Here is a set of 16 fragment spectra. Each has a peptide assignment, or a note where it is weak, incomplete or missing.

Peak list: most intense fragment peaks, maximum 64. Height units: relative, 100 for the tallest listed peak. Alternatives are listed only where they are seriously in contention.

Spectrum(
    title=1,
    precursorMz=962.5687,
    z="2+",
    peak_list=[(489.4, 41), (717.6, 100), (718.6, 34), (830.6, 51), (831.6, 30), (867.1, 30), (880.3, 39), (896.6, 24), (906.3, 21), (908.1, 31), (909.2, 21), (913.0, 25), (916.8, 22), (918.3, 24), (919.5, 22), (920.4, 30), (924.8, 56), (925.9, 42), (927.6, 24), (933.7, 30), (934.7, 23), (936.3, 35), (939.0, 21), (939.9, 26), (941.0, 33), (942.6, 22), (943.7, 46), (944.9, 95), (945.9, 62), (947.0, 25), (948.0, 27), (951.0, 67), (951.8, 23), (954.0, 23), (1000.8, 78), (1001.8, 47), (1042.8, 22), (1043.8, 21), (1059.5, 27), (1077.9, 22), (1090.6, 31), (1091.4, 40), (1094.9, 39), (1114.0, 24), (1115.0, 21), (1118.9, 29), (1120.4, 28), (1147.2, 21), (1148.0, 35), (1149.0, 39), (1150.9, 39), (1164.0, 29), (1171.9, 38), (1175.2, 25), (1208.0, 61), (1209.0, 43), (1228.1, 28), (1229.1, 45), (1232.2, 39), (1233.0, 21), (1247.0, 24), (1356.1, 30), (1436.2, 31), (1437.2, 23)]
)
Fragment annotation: 489.4 y4, 717.6 y6, 830.6 y7, 943.7 y8, 1000.8 y9, 1356.1 y12, 924.8 b9, 1094.9 b11, 1208.0 b12, 954.0 prec-H2O++, 718.6 y6 iso1, 831.6 y7 iso1, 925.9 b9 iso1, 1001.8 y9 iso1, 1209.0 b12 iso1
Best match: SAIAILQNLGLIDISQVR (99%)

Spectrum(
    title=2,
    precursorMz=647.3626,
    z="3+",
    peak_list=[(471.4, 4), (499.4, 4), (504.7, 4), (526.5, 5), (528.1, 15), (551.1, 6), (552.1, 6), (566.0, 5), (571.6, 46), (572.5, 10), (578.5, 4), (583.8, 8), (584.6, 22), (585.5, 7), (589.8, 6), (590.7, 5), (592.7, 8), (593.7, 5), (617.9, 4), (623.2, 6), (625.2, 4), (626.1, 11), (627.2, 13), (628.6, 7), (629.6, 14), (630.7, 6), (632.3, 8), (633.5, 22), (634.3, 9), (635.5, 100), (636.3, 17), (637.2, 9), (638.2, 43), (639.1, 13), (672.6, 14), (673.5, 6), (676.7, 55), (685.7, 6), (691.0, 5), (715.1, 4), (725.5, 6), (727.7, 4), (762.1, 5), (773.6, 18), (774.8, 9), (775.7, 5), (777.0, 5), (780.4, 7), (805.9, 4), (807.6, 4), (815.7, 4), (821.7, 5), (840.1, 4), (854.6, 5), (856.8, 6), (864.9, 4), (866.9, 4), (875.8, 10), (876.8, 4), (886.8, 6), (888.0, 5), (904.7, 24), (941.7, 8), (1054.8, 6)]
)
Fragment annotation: 571.6 y5, 672.6 y6, 773.6 y7, 886.8 y8, 727.7 y13++, 941.7 b9, 1054.8 b10, 528.1 b10++, 584.6 b11++, 875.8 y16-H2O++, 626.1 b12-H2O++, 676.7 b13-H2O++, 572.5 y5 iso1, 673.5 y6 iso1, 774.8 y7 iso1
Best match: TAAQDIELVLLTTPTTPR (90%)

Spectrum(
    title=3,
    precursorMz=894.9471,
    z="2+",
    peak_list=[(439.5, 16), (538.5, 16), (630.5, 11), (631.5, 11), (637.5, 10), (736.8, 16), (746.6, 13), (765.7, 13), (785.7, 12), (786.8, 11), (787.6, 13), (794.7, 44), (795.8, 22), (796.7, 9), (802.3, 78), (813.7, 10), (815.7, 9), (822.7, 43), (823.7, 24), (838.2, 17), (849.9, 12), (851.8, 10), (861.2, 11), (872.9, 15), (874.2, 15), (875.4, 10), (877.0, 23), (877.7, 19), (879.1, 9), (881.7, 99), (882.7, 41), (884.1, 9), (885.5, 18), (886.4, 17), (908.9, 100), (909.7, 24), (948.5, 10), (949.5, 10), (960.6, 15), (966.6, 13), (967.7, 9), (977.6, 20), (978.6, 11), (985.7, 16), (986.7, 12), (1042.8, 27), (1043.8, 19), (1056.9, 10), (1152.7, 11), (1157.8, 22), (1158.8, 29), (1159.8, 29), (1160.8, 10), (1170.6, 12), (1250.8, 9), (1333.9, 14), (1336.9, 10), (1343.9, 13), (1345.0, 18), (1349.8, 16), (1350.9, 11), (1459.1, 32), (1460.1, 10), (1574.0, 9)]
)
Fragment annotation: 815.7 y7, 1159.8 y11, 1459.1 y14, 1574.0 y15, 787.6 y15++, 851.8 y16++, 630.5 b6, 1158.8 b12, 1343.9 y13-H2O, 885.5 b9-H2O, 1160.8 y11 iso1, 1460.1 y14 iso1
Best match: SKDPSDGSEAALLEELK (90%)

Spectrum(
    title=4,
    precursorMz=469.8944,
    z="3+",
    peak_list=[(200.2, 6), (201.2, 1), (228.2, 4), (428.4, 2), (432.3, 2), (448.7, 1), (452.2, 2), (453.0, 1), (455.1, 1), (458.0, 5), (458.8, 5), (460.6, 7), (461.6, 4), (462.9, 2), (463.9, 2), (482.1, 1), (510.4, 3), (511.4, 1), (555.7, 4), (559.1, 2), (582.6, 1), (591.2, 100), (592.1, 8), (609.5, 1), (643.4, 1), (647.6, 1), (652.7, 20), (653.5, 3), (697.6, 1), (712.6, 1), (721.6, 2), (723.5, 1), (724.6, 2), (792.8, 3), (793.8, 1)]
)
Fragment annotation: 555.7 y10++, 591.2 y11++, 432.3 y12+++, 228.2 b2, 200.2 a2
Best match: NIAM(ox)GYVSTGNHK (99%)

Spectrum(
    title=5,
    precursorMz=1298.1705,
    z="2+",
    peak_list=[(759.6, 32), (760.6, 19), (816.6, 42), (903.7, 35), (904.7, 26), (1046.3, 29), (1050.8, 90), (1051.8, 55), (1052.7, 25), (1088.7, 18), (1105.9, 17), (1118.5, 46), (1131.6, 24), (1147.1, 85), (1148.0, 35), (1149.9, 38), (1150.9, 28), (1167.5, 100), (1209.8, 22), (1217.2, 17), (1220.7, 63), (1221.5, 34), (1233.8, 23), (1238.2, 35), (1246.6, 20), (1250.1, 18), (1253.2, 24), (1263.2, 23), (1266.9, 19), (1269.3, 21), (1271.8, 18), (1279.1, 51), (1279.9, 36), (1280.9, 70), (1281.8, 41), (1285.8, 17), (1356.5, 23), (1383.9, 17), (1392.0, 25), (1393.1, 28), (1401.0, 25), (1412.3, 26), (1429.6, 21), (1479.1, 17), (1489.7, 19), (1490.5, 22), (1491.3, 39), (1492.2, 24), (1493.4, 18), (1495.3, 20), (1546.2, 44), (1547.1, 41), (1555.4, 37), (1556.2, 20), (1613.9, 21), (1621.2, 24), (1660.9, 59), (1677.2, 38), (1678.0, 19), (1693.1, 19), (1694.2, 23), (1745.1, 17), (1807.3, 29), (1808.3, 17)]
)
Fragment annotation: 759.6 y7, 816.6 y8, 903.7 y9, 1050.8 y10, 1149.9 y11, 1279.1 y12, 1392.0 y13, 1491.3 y14, 1105.9 b10, 1546.2 b14, 1693.1 b15, 1088.7 b10-NH3, 760.6 y7 iso1, 904.7 y9 iso1, 1051.8 y10 iso1, 1150.9 y11 iso1, 1279.9 y12 iso1, 1393.1 y13 iso1, 1492.2 y14 iso1, 1547.1 b14 iso1, 1694.2 b15 iso1
Best match: GVFPNGFAWEVLEVFSGPPTVAFK (90%)

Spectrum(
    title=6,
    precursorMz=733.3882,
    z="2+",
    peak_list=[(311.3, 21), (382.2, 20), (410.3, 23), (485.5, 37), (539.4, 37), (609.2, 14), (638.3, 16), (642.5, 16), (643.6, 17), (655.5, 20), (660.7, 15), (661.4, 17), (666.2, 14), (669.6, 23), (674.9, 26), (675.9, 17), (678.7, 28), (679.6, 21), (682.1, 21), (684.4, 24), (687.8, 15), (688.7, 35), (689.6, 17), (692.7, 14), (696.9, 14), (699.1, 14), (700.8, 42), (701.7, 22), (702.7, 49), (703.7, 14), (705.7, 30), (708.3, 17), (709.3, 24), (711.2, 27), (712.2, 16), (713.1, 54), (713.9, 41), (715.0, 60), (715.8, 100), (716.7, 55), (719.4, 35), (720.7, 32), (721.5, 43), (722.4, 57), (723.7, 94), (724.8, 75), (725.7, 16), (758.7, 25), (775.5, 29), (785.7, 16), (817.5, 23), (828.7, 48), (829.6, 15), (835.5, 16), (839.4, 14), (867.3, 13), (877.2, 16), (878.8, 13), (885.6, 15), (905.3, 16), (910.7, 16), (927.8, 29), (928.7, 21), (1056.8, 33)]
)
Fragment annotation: 485.5 y5, 828.7 y8, 927.8 y9, 1056.8 y10, 311.3 b3, 410.3 b4, 539.4 b5, 910.7 y9-NH3, 829.6 y8 iso1, 928.7 y9 iso1
Best match: (pyro)-QQAVEVSQKPGPSK (95%)

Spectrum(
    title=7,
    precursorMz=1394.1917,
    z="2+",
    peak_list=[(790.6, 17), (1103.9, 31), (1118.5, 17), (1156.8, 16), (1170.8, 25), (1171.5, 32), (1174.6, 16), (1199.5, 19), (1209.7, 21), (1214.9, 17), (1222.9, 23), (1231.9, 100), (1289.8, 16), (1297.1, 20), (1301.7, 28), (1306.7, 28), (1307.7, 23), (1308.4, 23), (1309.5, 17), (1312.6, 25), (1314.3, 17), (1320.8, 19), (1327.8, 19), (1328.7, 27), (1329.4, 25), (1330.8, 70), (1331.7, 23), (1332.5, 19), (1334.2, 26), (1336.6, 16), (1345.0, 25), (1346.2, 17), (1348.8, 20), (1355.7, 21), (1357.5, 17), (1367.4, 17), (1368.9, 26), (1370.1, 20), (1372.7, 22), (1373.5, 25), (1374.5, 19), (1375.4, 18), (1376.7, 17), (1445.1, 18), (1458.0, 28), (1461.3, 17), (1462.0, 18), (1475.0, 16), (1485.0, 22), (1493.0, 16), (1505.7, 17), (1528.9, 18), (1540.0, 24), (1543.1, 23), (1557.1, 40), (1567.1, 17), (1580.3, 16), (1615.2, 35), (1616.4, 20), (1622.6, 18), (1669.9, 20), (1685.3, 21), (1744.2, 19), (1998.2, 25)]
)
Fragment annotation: 790.6 y6, 1103.9 y9, 1231.9 y11, 1330.8 y12, 1615.2 y15, 1744.2 y16, 1345.0 b12, 1458.0 b13, 1557.1 b14, 1685.3 b16, 1998.2 b19, 1214.9 y11-NH3, 1327.8 b12-NH3, 1156.8 b10-NH3 or y10-H2O, 1540.0 b14-NH3 or y14-H2O, 1331.7 y12 iso1, 1346.2 b12 iso1, 1616.4 y15 iso1
Best match: DVM(ox)DIVQNLEGNIVGADVVEFNPQR (90%)

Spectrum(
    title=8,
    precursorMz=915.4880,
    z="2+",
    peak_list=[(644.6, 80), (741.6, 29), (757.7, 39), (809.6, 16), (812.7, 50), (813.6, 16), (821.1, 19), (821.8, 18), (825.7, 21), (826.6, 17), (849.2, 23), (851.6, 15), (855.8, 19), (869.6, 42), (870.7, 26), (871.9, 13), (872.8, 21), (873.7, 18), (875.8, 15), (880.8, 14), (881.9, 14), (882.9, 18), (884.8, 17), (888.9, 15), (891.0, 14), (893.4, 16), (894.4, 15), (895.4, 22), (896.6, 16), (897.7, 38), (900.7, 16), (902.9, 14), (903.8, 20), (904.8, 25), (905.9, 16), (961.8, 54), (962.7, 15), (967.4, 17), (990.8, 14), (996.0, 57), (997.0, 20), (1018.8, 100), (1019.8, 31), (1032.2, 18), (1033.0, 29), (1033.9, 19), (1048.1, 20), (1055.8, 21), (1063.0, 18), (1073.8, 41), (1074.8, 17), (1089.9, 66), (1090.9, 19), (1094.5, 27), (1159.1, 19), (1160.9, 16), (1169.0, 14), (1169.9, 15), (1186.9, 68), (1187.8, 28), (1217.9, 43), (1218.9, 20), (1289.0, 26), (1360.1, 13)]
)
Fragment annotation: 644.6 y6, 757.7 y7, 904.8 y8, 961.8 y9, 1018.8 y10, 1089.9 y11, 1160.9 y12, 1217.9 y13, 1289.0 y14, 1360.1 y15, 741.6 b8, 812.7 b9, 869.6 b10, 1073.8 b12, 1186.9 b13, 851.6 b10-H2O, 1055.8 b12-H2O, 813.6 b9 iso1, 870.7 b10 iso1, 905.9 y8 iso1, 962.7 y9 iso1, 1019.8 y10 iso1, 1074.8 b12 iso1, 1090.9 y11 iso1, 1187.8 b13 iso1, 1218.9 y13 iso1
Best match: DELLAAGAAGGFLPLESAK (99%)

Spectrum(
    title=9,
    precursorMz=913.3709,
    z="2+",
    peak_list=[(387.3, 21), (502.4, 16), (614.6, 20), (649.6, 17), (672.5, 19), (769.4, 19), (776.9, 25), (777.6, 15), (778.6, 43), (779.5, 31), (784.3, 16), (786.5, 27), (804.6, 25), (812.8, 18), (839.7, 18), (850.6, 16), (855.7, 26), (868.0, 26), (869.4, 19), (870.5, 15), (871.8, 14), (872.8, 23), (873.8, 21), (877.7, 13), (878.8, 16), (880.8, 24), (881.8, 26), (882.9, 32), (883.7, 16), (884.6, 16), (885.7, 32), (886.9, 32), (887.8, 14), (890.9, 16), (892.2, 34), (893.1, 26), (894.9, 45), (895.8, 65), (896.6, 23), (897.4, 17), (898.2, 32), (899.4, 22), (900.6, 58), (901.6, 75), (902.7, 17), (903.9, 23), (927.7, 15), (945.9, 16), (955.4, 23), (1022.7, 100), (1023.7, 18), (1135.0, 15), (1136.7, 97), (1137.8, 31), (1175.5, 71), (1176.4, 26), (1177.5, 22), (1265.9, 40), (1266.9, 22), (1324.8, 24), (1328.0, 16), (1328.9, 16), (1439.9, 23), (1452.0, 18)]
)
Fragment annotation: 387.3 y3, 502.4 y4, 649.6 y5, 778.6 y6, 1022.7 y8, 1136.7 y9, 1265.9 y10, 1452.0 y11, 812.8 y13++, 804.6 b7, 901.6 b8, 1324.8 b11, 1439.9 b12, 672.5 b6-H2O, 786.5 b7-H2O, 883.7 b8-H2O, 902.7 b8 iso1, 1023.7 y8 iso1, 1137.8 y9 iso1, 1266.9 y10 iso1
Best match: DSATWENPM(ox)EFDPDR (99%)

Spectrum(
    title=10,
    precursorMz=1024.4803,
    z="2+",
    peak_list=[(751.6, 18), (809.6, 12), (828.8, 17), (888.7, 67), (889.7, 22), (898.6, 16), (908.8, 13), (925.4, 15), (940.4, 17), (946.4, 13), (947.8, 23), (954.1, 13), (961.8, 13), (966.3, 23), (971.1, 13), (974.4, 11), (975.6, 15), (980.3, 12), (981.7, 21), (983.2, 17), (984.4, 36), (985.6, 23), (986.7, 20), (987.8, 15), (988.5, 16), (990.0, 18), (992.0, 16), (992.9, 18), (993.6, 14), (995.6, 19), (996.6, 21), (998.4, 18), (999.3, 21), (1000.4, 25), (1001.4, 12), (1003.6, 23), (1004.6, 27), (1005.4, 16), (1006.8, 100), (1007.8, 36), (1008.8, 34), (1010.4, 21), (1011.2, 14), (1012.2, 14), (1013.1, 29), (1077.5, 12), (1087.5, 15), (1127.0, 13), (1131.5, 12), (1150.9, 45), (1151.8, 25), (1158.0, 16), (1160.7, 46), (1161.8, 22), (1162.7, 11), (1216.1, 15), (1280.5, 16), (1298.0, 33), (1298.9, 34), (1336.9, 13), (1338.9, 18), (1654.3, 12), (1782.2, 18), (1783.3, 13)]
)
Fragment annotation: 888.7 y9, 1003.6 y10, 1150.9 y11, 1298.0 y12, 1782.2 y16, 751.6 b6, 898.6 b7, 1160.7 b9, 889.7 y9 iso1, 1151.8 y11 iso1, 1161.8 b9 iso1, 1298.9 y12 iso1, 1783.3 y16 iso1
Best match: HEQENLFFDGANAELSAR (90%)

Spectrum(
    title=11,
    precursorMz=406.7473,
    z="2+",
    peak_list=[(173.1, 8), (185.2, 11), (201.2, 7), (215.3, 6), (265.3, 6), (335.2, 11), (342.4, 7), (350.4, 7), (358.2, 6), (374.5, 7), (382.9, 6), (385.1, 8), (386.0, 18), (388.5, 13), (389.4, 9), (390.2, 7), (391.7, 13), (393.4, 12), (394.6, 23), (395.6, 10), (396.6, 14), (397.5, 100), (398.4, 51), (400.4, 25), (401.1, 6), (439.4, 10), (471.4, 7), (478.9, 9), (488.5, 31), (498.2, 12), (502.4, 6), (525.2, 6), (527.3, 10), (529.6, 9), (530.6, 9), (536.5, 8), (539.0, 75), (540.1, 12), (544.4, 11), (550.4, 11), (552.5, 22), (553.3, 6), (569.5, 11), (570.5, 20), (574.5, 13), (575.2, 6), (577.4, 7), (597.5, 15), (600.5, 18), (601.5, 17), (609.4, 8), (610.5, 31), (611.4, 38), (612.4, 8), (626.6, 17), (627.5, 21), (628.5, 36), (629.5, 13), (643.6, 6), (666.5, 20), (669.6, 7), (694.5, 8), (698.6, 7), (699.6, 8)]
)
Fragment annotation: 527.3 y5, 626.6 y6, 498.2 b5, 569.5 b6, 666.5 b7, 397.5 prec-H2O++
Best match: GEVLVAPK (80%)

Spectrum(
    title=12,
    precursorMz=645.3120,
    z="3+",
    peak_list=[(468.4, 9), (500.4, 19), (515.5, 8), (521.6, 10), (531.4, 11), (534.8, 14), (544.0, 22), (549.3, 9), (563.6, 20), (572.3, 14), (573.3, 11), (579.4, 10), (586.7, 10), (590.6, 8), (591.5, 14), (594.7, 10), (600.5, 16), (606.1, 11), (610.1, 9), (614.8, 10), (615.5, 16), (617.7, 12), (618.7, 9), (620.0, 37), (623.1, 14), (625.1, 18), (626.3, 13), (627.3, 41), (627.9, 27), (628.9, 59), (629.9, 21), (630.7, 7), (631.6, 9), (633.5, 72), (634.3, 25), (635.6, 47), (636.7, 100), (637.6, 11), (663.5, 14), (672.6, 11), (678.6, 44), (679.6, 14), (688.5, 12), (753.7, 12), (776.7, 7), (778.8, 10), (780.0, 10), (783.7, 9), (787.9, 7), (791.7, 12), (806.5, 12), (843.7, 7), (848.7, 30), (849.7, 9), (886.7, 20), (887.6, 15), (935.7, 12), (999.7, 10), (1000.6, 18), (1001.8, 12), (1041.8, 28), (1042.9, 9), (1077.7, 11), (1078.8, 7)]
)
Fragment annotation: 591.5 y5, 678.6 y6, 468.4 y9++, 500.4 b10++, 544.0 b11++, 572.3 b12++, 628.9 b13++, 672.6 b14++, 620.0 b13-H2O++, 679.6 y6 iso1
Best match: ALM(ox)DHDATGASGLSTETIK (90%)

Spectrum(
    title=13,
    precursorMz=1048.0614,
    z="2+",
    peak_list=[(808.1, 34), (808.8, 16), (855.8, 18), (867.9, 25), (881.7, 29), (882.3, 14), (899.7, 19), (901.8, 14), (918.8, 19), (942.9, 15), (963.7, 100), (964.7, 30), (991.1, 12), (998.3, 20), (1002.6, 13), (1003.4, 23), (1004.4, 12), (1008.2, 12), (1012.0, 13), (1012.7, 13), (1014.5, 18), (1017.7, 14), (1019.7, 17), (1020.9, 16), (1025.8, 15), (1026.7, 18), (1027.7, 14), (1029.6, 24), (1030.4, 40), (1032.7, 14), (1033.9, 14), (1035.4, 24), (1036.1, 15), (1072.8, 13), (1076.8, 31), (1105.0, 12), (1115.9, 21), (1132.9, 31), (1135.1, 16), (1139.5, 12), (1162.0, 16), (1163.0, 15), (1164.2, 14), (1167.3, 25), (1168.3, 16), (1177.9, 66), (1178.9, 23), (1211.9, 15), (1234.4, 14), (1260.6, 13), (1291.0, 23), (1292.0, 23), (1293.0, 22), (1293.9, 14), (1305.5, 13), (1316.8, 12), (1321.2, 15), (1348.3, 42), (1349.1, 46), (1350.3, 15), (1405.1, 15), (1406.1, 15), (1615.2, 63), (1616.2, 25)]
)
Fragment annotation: 963.7 y9, 1076.8 y10, 1177.9 y11, 1291.0 y12, 1405.1 y13, 1615.2 y15, 808.1 y15++, 881.7 y16++, 918.8 b8, 1132.9 b10, 901.8 b8-NH3, 1211.9 b11-H2O, 964.7 y9 iso1, 1178.9 y11 iso1, 1292.0 y12 iso1, 1406.1 y13 iso1, 1616.2 y15 iso1
Best match: VYAFPLNITLPESVEAFGK (90%)

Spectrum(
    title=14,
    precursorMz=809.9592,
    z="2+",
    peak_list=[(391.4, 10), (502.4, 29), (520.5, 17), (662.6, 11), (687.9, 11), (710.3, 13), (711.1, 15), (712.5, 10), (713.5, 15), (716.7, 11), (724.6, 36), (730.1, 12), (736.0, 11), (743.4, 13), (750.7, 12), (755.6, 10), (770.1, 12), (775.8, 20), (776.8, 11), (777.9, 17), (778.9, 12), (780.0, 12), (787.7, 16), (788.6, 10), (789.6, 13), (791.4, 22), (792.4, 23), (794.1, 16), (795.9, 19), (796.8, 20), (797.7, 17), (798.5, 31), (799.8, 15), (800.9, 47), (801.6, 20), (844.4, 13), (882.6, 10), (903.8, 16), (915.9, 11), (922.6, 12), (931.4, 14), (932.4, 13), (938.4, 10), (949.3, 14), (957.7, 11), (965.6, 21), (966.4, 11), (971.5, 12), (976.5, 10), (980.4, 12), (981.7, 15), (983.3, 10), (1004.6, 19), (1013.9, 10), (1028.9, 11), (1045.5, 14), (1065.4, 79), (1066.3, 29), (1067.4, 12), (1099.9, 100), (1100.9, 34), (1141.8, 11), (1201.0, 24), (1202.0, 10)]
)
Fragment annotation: 662.6 y6, 775.8 y7, 903.8 y8, 1099.9 y10, 1201.0 y11, 520.5 b5, 957.7 b9, 1141.8 b11, 391.4 a4, 800.9 prec-H2O++, 776.8 y7 iso1, 1100.9 y10 iso1, 1202.0 y11 iso1
Best match: (pyro)-QHGLTPVQLALGFVR (98%)

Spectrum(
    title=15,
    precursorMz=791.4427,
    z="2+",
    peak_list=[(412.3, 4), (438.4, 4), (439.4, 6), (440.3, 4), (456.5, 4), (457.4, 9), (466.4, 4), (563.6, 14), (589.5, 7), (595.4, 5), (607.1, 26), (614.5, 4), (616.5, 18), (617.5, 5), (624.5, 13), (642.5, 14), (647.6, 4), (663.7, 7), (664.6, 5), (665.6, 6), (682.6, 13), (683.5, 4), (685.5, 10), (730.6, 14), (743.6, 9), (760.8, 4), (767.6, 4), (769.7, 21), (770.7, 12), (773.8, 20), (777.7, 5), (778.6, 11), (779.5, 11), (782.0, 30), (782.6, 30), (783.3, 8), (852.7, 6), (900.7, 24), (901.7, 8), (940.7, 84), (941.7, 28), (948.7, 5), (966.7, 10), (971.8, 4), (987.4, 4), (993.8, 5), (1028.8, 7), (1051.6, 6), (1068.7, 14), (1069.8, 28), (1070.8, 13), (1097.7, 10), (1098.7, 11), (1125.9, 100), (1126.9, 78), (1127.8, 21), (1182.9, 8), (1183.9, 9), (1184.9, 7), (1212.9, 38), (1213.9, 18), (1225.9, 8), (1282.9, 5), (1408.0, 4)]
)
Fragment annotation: 589.5 y5, 900.7 y8, 971.8 y9, 1028.8 y10, 1125.9 y11, 563.6 y11++, 1212.9 y12, 607.1 y12++, 663.7 y13++, 457.4 b5, 682.6 b8, 993.8 b11, 1408.0 b15, 769.7 y7-H2O, 439.4 b5-H2O, 665.6 b8-NH3, 777.7 b9-H2O, 778.6 b9-NH3, 767.6 a9, 782.6 prec-H2O++, 683.5 b8 iso1, 901.7 y8 iso1, 1126.9 y11 iso1, 1213.9 y12 iso1
Best match: ANAISPGAIPTPAFVR (99%)

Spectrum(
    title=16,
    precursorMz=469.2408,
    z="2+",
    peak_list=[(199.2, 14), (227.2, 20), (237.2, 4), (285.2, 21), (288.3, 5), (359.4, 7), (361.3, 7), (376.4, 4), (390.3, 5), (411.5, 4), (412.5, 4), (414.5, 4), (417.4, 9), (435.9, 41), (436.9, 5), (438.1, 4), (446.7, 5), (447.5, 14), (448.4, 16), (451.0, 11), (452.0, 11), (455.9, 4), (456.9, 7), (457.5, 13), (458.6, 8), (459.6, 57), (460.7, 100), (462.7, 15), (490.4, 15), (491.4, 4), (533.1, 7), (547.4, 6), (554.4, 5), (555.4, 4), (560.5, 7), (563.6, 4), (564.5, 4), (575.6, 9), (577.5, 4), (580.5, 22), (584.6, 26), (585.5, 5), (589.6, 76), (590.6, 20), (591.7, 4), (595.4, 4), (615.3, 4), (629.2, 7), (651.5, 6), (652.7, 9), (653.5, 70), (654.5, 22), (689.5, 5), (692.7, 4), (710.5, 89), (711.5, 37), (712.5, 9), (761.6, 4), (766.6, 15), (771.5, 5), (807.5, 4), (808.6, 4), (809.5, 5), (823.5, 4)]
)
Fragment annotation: 361.3 y3, 490.4 y4, 653.5 y5, 766.6 y6, 823.5 y7, 285.2 b3, 448.4 b4, 577.5 b5, 460.7 prec-H2O++, 491.4 y4 iso1, 654.5 y5 iso1
Best match: NGLYESVR (95%)

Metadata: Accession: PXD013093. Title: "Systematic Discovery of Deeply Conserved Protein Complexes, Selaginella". The biological source of the sample is Selaginella moellendorffii. Native extract in Tris/NaCl/NP40 buffer; SEC or triple-column ion exchange (PolyWax, PolyWax, PolyCAT) HPLC fractionation; SP3 or ultrafiltration buffer exchange, reduction/alkylation, trypsin digest, C18 desalting; 75 min data-dependent LC-MS/MS on Orbitrap Fusion/Lumos. The peptides result from digestion with trypsin. MS used: Orbitrap Fusion Lumos. Fragment masses are of low resolution, good to about 0.5 m/z.